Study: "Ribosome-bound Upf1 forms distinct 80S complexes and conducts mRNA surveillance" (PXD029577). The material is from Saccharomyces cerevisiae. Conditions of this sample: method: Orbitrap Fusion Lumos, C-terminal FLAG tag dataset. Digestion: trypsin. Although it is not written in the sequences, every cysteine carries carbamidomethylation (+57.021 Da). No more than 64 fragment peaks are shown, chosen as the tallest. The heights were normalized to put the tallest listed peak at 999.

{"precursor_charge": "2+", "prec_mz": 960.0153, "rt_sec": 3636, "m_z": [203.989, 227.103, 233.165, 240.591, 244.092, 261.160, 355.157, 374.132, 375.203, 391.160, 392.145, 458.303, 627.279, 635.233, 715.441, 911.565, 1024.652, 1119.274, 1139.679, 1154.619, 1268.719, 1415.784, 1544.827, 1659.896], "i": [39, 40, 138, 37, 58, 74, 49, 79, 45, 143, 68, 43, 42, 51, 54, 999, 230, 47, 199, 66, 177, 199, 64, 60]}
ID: IFNEFEDIPVASVLGIR
Certainty: firm
Calculated monoisotopic mass: 1918.0200 Da; Precursor mass error: -2.1 ppm; Share of listed intensity explained: 86%; Species: Saccharomyces cerevisiae
Assignments: 458.30 = y4+ | 715.44 = y7+ +ASV | 911.57 = y9+ +PV | 1024.65 = y10+ +I | 1139.68 = y11+ +D | 1268.72 = y12+ +E | 1415.78 = y13+ +F | 1544.83 = y14+ +E | 261.16 = b2+ +IF | 375.20 = b3+ +N | 233.17 = a2+ | 244.09 = int. NE | 374.13 = int. FED-H2O | 391.16 = int. FNE | 392.15 = int. FED